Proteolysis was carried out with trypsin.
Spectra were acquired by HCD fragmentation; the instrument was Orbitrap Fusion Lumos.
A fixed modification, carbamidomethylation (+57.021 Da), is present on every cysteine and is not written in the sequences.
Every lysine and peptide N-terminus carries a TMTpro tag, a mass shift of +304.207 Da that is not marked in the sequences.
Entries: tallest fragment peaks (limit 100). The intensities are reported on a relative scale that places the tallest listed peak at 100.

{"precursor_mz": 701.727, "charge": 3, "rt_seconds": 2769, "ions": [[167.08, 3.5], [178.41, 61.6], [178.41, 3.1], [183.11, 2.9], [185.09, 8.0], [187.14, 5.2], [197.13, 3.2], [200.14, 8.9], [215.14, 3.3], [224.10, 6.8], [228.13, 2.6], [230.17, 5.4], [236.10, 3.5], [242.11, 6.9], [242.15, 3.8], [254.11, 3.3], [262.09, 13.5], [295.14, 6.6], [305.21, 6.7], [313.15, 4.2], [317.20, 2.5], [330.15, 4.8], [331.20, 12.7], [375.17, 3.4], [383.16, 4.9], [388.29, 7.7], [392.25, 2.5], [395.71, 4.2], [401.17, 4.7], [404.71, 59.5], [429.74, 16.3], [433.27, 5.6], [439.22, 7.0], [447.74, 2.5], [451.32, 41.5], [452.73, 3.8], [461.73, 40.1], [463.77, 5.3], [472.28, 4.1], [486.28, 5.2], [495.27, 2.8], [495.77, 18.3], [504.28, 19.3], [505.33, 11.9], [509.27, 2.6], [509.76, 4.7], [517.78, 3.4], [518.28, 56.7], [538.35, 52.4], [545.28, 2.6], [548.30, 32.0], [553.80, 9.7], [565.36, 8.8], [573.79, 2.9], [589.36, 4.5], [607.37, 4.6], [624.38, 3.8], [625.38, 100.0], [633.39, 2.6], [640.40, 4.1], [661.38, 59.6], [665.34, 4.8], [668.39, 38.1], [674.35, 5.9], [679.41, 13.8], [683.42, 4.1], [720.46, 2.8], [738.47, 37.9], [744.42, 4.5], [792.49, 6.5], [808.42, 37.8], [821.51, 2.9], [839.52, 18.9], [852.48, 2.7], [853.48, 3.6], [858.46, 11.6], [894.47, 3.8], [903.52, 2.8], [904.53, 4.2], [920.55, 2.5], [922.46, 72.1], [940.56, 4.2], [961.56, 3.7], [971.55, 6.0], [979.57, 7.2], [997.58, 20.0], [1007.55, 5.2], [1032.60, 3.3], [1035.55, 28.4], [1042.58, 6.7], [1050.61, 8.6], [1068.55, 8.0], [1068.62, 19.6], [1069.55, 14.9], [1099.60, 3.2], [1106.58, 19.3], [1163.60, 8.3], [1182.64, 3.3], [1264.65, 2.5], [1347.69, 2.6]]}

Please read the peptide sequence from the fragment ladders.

The precursor's neutral mass is 2102.159 Da, given m/z 701.727 and charge 3+.

y ions in order from the C-terminus, measured from water plus a proton (19.018):
y1 451.32: +432.30 = K(+304.21)
y2 538.35: +87.03 = S
y3 625.38: +87.03 = S
y4 738.47: +113.09 = L/I
y5 839.52: +101.05 = T
y6 940.56: +101.04 = T
y7 997.58: +57.02 = G
y8 1068.62: +71.04 = A
MH+ minus the last y ion: 1034.55 = an unassigned stretch

b series from the N-terminal end, starting value H+ (1.007):
b1 433.27: +432.26 = Q with the terminal +304.21
b2 548.30: +115.03 = D
b3 661.38: +113.08 = L/I
b4 808.42: +147.04 = M(+15.99)
b5 922.46: +114.04 = N
b6 1035.55: +113.09 = L/I
b7 1106.58: +71.03 = A
b8 1163.60: +57.02 = G
b9 1264.65: +101.05 = T

Calculated mass 2102.154 Da; matched peptide QDLM(ox)NIAGTTLSSK. These steps cannot tell L from I.

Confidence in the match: 0.99
Assigned peaks: 187.14 [int. TL-CO]; 197.13 [int. TL-H2O]; 200.14 [int. NI-CO]; 215.14 [int. TL]; 228.13 [int. NI]; 242.15 [int. IAG]; 262.09 [int. M(ox)N]; 305.21 [intact tag]; 375.17 [int. LM(ox)N]; 433.27 [b1]; 451.32 [y1]; 538.35 [y2]; 548.30 [b2]; 607.37 [y3-H2O]; 625.38 [y3]; 633.39 [a3]; 661.38 [b3]; 720.46 [y4-H2O]; 738.47 [y4]; 744.42 [b4-CH4SO]; 808.42 [b4]; 821.51 [y5-H2O]; 839.52 [y5]; 858.46 [b5-CH4SO]; 894.47 [a5]; 922.46 [b5]; 940.56 [y6]; 971.55 [b6-CH4SO]; 979.57 [y7-H2O]; 997.58 [y7]; 1007.55 [a6]; 1035.55 [b6]; 1042.58 [b7-CH4SO]; 1050.61 [y8-H2O]; 1068.62 [y8]; 1099.60 [b8-CH4SO]; 1106.58 [b7]; 1163.60 [b8]; 1264.65 [b9]; 1347.69 [b10-H2O]